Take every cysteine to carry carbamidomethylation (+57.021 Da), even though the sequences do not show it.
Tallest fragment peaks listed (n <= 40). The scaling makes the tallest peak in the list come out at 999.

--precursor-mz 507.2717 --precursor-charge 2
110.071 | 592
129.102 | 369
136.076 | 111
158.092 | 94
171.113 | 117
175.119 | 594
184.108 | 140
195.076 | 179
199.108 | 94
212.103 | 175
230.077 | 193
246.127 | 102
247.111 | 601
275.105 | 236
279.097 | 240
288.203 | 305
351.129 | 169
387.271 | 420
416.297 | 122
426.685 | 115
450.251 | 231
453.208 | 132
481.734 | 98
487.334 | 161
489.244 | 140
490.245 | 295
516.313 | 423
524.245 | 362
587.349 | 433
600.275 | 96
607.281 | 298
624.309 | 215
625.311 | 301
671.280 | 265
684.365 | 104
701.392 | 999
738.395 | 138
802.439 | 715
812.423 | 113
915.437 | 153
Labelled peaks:
| m/z | ion |
|---|---|
| 175.119 | y1 +R |
| 288.203 | y2 +L |
| 387.271 | y3 +V |
| 516.313 | y4 +E |
| 587.349 | y5 +A |
| 701.392 | y6 +N |
| 802.439 | y7 +T |
| 450.251 | y8++ +P |
| 212.103 | b2 +NP |
| 158.092 | y1-NH3 |
| 684.365 | y6-NH3 |
| 195.076 | b2-NH3 |
| 184.108 | a2 |
| 171.113 | internal PT-CO |
| 199.108 | internal PT |
Top hit: NPTNAEVLR
Reliability: 0.99
Modifications: none; Elemental formula: C42H72N14O15; Calculated monoisotopic mass: 1012.5302 Da; Error: -1.3 ppm; Matched intensity: 47%; Cleavages seen: 8 of 8; From protein: Myosin light chain 4 (MYL4, P12829); Taxon: Homo sapiens; Neutral mass: 1012.529 Da; Stretches of unproven order: none

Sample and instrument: In terms of species, the sample is from Homo sapiens. Digestion enzyme: trypsin. Precursors were fragmented using HCD; instrument: Q Exactive.